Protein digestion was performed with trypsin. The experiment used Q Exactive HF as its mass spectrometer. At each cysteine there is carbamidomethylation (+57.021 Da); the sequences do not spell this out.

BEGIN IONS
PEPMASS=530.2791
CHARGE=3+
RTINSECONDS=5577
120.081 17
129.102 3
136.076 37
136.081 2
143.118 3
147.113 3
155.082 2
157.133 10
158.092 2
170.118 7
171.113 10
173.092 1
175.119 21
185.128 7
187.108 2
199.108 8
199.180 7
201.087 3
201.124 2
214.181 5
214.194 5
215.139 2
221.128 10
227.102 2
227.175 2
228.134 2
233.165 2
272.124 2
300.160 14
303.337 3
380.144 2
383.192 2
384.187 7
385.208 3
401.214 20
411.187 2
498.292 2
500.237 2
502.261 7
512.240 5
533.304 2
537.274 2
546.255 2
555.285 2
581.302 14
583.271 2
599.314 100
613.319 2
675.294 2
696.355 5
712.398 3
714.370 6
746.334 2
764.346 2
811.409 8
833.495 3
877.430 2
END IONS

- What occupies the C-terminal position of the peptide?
  Arginine (R).

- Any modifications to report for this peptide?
  No modification to report.

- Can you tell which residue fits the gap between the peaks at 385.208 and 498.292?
  The difference is 113.084, which corresponds to leucine or isoleucine (L/I), residue mass 113.084.

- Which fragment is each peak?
  175.119: y1 +R | 401.214: y3 +PE | 502.261: y4 +T | 599.314: y5 +P | 300.160: y5++ | 712.398: y6 +I | 185.128: b2 +LA | 385.208: b4 +EA | 498.292: b5 +L | 613.319: b6 +D | 714.370: b7 +T | 877.430: b8 +Y | 158.092: y1-NH3 | 384.187: y3-NH3 | 581.302: y5-H2O | 696.355: b7-H2O | 157.133: a2 | 171.113: int. PT-CO | 173.092: int. AE-CO | 199.108: int. PT | 201.087: int. AE | 227.102: int. PE | 272.124: int. AEA | 380.144: int. DTY | 136.076: imm(Y)

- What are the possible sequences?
  * LAEALDTYIPTPER (99%)